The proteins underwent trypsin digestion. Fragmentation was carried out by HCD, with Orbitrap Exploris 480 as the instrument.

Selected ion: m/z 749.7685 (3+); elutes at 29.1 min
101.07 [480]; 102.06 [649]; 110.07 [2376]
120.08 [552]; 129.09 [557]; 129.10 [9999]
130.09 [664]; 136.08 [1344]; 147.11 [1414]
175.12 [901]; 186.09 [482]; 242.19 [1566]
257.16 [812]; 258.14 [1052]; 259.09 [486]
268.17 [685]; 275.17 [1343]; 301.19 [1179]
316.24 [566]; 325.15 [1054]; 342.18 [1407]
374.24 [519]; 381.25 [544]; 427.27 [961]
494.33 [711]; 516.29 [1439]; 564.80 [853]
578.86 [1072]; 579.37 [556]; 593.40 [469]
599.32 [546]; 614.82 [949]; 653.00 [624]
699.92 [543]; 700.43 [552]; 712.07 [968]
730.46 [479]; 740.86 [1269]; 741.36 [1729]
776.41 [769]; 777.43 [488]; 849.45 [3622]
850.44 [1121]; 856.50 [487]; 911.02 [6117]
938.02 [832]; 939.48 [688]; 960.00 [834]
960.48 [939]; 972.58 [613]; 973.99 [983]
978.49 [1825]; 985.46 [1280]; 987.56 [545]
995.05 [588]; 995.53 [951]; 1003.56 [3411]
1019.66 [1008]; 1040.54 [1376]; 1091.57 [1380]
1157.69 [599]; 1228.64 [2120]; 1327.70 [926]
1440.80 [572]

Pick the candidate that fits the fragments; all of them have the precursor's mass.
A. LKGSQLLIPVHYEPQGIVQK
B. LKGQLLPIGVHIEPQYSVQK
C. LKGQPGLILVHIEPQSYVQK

Best fit: C

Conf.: very high
Peak assignments: 101.07 imm(Q), 102.06 imm(E), 110.07 imm(H), 129.10 y1-H2O, 130.09 y1-NH3, 136.08 imm(Y), 147.11 y1, 186.09 int. GQ, 242.19 b2, 257.16 y2-H2O, 258.14 y2-NH3, 268.17 int. PGL, 275.17 y2, 374.24 y3, 381.25 int. PGLI, 427.27 b4, 494.33 int. PGLIL, 578.86 b11²⁺, 593.40 int. PGLILV, 614.82 y10²⁺, 699.92 b13²⁺, 712.07 y19³⁺, 777.43 y13²⁺, 849.45 y7, 911.02 y16²⁺, 960.48 y8-H2O, 978.49 y8, 995.05 y18-NH3²⁺, 1003.56 y18²⁺, 1019.66 b10, 1091.57 y9, 1228.64 y10, 1327.70 y11, 1440.80 y12